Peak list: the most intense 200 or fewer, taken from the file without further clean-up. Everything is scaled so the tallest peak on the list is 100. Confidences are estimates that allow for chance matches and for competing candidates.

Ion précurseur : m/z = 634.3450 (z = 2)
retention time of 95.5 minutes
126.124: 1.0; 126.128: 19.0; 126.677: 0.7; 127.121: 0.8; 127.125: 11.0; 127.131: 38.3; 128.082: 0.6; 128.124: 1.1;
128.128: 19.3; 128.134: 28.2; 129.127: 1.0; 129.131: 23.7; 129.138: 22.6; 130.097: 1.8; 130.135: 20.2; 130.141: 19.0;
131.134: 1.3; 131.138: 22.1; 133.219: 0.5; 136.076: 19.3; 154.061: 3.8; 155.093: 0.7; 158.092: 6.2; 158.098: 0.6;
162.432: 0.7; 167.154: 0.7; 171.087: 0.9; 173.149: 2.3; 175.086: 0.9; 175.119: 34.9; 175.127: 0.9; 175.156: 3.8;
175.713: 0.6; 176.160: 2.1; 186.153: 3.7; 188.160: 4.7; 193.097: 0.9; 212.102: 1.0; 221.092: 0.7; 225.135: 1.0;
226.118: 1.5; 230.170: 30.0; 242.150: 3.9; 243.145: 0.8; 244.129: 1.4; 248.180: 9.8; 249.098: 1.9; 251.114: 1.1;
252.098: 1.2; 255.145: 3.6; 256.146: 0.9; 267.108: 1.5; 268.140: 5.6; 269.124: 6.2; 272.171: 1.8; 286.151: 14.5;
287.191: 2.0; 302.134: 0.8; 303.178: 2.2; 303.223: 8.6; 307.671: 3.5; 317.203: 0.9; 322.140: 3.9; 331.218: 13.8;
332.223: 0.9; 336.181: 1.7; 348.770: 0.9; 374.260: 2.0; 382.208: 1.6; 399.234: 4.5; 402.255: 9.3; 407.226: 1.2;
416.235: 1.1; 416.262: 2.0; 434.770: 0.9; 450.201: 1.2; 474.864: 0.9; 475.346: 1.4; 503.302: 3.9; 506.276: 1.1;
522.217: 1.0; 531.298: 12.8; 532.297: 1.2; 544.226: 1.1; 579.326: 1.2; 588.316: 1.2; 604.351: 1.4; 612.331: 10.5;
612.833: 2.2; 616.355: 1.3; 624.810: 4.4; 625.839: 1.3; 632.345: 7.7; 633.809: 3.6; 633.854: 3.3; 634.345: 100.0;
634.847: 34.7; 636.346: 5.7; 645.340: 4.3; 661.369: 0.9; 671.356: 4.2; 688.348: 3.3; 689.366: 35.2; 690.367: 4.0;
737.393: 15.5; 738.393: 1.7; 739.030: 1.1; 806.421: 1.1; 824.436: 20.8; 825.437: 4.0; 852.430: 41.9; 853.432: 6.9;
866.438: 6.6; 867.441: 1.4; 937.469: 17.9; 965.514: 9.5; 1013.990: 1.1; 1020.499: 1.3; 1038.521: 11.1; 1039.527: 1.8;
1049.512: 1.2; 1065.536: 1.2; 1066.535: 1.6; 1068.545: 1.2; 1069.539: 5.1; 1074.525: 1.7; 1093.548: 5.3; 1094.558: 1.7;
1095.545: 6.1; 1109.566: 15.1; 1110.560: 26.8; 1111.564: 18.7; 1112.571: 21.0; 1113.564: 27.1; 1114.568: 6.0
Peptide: [TMT6plex]-TAETGYIQR
Probability: 99%
PTMs: a TMT 6/10/11-plex tag on the N-terminus; Calculated monoisotopic mass: 1266.6771 Da; Bond coverage: 8 of 8; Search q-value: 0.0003; Organism: Homo sapiens; Measured neutral mass: 1266.675 Da
Peak assignments:
precursor++: 634.345
b6: 852.430
reporter: 127.131
b5: 689.366
y1: 175.119
precursor++ iso1: 634.847
whole tag: 230.170
reporter: 128.134
reporter: 129.131
reporter: 129.138
reporter: 131.138
a6: 824.436
reporter: 130.135
immonium Y: 136.076
reporter: 128.128
reporter: 126.128
reporter: 130.141
y8: 937.469
y6: 737.393
y2-NH3: 286.151
b1: 331.218
b3: 531.298
reporter: 127.125
b7: 965.514
b2: 402.255
a1: 303.223
b4: 632.345
b6 iso1: 853.432
y7: 866.438
y1-NH3: 158.092
y5: 636.346
y3-NH3: 399.234
b5-H2O: 671.356
b5 iso1: 690.367
a6 iso1: 825.437
int. TGY: 322.140
a3: 503.302
int. IQ: 242.150
y2: 303.178
y3: 416.262
a2: 374.260
y6 iso1: 738.393
a4: 604.351
y7 iso1: 867.441
precursor-NH3++: 625.839
reporter: 131.134
b3 iso1: 532.297
y4: 579.326
reporter: 128.124
reporter: 126.124
reporter: 129.127
a5: 661.369
b1 iso1: 332.223
int. GY-CO: 193.097
reporter: 127.121
int. AET: 302.134
int. GY: 221.092

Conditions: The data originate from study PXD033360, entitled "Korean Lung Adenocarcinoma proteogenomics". Sample from Homo sapiens. Conditions of this sample: material: lung tissue; clinical group: never-smoker lung adenocarcinoma without EGFR or ALK alteration; extract: tryptic peptides, high-pH reversed-phase fraction, global proteome; fraction: 23. Proteolysis: trypsin. Peptides were fragmented with HCD and the spectra were recorded on Q Exactive.